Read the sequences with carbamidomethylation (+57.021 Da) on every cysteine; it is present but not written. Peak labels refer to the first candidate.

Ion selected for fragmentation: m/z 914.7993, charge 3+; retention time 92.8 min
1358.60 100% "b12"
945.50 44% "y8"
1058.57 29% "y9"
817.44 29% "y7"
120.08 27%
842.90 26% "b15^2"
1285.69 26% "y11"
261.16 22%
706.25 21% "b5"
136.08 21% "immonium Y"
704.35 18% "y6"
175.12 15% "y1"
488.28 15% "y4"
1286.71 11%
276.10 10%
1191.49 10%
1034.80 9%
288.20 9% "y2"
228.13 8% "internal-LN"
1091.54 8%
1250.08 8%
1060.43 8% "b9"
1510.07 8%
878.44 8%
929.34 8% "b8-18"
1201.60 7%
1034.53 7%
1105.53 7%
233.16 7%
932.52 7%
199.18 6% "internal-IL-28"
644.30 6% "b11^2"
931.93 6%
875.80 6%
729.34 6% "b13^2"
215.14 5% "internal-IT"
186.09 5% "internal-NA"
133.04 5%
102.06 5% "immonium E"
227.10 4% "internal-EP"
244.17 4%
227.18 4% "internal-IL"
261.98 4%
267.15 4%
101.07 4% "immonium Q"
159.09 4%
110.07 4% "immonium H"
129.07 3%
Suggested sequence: M(ox)YEHEPGSILNAVNLIQITDAEIR (prob. 99%)
Molecular formula: C119H192N32O40S
Calculated mass: 2741.3694 Da
Mass error: +2.4 ppm
Matched intensity: 69%
Taxon: Drosophila melanogaster

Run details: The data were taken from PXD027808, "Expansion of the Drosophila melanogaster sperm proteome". Origin (species): Drosophila melanogaster. Conditions of this sample: strain: w1118; material: sperm from seminal vesicles; time: 7 days old; medium: cornmeal medium. Digestion of the proteins employed trypsin. The data come from Q Exactive.